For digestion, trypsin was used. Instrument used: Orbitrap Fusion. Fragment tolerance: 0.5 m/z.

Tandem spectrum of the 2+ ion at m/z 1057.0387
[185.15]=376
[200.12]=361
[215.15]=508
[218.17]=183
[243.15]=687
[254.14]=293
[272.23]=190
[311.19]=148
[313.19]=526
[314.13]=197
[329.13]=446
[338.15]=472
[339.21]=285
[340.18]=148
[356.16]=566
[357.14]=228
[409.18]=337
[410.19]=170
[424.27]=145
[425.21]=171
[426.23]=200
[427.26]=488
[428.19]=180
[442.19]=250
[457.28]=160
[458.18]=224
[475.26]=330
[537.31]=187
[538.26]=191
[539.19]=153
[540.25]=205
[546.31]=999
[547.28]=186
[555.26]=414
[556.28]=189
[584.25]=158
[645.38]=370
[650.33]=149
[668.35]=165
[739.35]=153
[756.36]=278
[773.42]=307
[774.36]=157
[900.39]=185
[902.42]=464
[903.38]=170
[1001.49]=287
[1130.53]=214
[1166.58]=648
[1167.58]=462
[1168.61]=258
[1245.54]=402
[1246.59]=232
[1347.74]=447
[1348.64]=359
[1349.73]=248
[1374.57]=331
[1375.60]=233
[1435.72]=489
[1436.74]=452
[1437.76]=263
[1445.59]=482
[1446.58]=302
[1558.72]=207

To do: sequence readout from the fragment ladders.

The precursor at m/z 1057.0387, charge 2+, has a neutral mass of 2112.063 Da.

y series, C-terminal residue first, counted from water plus a proton (19.018):
y2 218.17: +199.15 = maybe A + K/Q; order not shown
y4 475.26: +257.09 = maybe A + W, or C(+57.02) + P, or E + K/Q, or R + T; order not shown
y5 546.31: +71.05 = A
y6 645.38: +99.07 = V
y7 773.42: +128.04 = K/Q
y8 902.42: +129.00 = E
y9 1001.49: +99.07 = V
y10 1130.53: +129.04 = E
y11 1245.54: +115.01 = D
y12 1374.57: +129.03 = E
y13 1445.59: +71.02 = A
y14 1558.72: +113.13 = L/I
Step from the final y ion to the whole peptide (MH+): 554.35 = a gap, left open

b series | from N-terminus | start H+ (1.007):
b2 243.15: +242.14 = maybe E + L/I, or K/Q + N; order not shown
b3 356.16: +113.01 = L/I
b4 427.26: +71.10 = A
b5 555.26: +128.00 = K/Q
b6 668.35: +113.09 = L/I
b7 739.35: +71.00 = A

These steps get as far as <gap 242.14>LA(K/Q)LAEDEVE(K/Q)VA<gap 257.09><gap 199.15>, leaving the gaps open. L is written for L/I.

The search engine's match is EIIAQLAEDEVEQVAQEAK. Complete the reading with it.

The gap of 242.14 is EI, calculated 242.127.
The gap of 257.09 is QE, calculated 257.101.
The gap of 199.15 is AK, calculated 199.132.
Peptide mass: 2112.059 Da (calculated).

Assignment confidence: confident, 99%
Ion assignments: y_2-H2O at 200.12; a_2 at 215.15; y_2 at 218.17; b_2 at 243.15; y_3-H2O at 329.13; b_3-H2O at 338.15; b_3 at 356.16; b_4-H2O at 409.18; b_4 at 427.26; b_4 isotope at 428.19; y_4-H2O at 457.28; y_4-NH3 at 458.18; y_4 at 475.26; b_5-H2O at 537.31; b_5-NH3 at 538.26; y_5 at 546.31; y_5 isotope at 547.28; b_5 at 555.26; b_5 isotope at 556.28; y_6 at 645.38; b_6-H2O at 650.33; b_6 at 668.35; b_7 at 739.35; y_7-NH3 at 756.36; y_7 at 773.42; y_7 isotope at 774.36; y_8 at 902.42; y_8 isotope at 903.38; y_9 at 1001.49; y_10 at 1130.53; y_11 at 1245.54; y_11 isotope at 1246.59; y_12 at 1374.57; y_12 isotope at 1375.60; y_13 at 1445.59; y_13 isotope at 1446.58; y_14 at 1558.72